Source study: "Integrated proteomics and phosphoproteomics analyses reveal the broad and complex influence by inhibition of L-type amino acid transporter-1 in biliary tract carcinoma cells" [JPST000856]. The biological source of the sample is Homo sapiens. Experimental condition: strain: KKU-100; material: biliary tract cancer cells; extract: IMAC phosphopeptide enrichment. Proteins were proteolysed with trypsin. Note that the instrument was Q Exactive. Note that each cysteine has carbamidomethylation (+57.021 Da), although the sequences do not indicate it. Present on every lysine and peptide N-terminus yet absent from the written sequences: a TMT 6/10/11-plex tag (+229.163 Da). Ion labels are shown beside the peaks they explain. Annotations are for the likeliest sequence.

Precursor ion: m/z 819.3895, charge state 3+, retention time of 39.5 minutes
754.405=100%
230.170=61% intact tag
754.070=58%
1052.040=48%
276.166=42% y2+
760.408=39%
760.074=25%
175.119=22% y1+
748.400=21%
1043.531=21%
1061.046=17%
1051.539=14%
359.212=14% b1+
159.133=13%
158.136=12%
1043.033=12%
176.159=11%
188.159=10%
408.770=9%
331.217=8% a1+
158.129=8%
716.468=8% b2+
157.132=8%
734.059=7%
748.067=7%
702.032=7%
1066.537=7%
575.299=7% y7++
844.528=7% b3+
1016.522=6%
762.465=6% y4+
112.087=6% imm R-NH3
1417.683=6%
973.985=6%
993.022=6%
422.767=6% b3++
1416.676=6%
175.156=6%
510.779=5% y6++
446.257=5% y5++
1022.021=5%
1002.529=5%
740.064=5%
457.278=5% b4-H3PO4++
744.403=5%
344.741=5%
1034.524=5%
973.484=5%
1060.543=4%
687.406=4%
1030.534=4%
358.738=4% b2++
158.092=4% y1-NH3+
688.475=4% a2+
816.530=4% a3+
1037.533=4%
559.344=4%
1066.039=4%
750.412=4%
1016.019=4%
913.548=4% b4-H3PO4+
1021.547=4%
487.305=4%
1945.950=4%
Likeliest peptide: EKQS[+79.9663]S[+79.9663]EEEEKETR - firm
PTMs: phosphorylation on S4 and phosphorylation on S5; Elemental formula: C87[13C]12H167N22[15N]3O42P2; Calculated mass: 2455.1489 Da; Matched intensity: 28%; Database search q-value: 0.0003; Observed mass: 2455.147 Da